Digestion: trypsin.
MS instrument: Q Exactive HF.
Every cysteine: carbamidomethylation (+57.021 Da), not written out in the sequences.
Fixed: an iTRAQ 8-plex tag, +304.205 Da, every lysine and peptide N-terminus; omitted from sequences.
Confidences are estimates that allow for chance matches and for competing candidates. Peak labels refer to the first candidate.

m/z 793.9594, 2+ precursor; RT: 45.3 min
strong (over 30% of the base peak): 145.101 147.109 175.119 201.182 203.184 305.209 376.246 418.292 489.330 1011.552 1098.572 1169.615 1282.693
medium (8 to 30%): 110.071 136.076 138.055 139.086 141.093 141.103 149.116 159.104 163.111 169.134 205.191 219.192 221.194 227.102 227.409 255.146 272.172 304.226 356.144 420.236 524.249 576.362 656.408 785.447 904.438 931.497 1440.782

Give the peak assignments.
175.119 [y1], 272.172 [y2], 656.408 [y6], 785.447 [y7], 1011.552 [y9], 1098.572 [y10], 1169.615 [y11], 418.292 [b1], 489.330 [b2], 576.362 [b3], 931.497 [b6], 255.146 [y2-NH3], 356.144 [int PEE], 305.209 [intact tag]

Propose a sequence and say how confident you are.
LASPEEIASLPR
ID confidence: 90%
Runners-up: none found

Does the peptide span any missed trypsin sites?
None were missed.